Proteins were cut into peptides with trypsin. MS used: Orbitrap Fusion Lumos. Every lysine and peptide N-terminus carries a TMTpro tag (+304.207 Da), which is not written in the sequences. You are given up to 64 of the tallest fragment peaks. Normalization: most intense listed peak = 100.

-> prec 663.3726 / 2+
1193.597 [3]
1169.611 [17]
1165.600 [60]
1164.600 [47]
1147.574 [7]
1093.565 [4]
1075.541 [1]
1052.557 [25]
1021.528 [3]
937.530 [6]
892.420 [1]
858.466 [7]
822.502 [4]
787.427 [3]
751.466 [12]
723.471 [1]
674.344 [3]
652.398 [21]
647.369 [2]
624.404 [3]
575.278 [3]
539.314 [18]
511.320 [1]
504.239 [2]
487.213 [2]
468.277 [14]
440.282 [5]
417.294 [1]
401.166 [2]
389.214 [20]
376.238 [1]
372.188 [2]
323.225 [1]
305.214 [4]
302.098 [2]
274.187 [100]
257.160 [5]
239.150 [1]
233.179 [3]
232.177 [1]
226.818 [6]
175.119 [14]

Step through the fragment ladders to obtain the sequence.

In neutral form, the 2+ precursor at m/z 663.3726 has a mass of 1324.731 Da.

y ions read from the C-terminal end; the starting point is water plus a proton (19.018):
y1 175.119: +156.101 = R
y2 274.187: +99.068 = V
y3 389.214: +115.027 = D
y4 504.239: +115.025 = maybe D
y5 575.278: +71.039 = A
y6 674.344: +99.066 = V
y7 787.427: +113.083 = L/I
y8 858.466: +71.039 = A
Whole peptide (MH+) minus the last y ion: 467.27 = Y with the terminal +304.21

b series (read from the N-terminus; start 1.007, a proton):
b1 468.277: +467.270 = Y with the terminal +304.21
b2 539.314: +71.037 = A
b3 652.398: +113.084 = L/I
b4 751.466: +99.068 = V
b5 822.502: +71.036 = A
b6 937.530: +115.028 = maybe D
b7 1052.557: +115.027 = D
Mass difference, last b ion to MH+ minus H2O: 255.17 = a gap (could be R + V, in either order)

Combined: YALVA[115.028]DVR. These steps give only the mass of each gap. Read L as L or I.

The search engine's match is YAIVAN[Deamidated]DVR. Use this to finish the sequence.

N[Deamidated] accounts for the 115.028 gap (calc. 115.027).
Calculated mass 1324.731 Da; observed 1324.731 Da.

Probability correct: 0.99
Fragment ions: 274.187 [y2] | 1052.557 [b7] | 652.398 [b3] | 389.214 [y3] | 539.314 [b2] | 175.119 [y1] | 468.277 [b1] | 751.466 [b4] | 858.466 [y8] | 937.530 [b6] | 440.282 [a1] | 257.160 [y2-NH3] | 305.214 [cleaved tag] | 822.502 [b5] | 674.344 [y6] | 624.404 [a3] | 787.427 [y7] | 575.278 [y5] | 372.188 [y3-NH3] | 302.098 [internal AN[Deamidated]D] | 401.166 [internal VAN[Deamidated]D] | 487.213 [y4-NH3] | 504.239 [y4] | 723.471 [a4] | 511.320 [a2]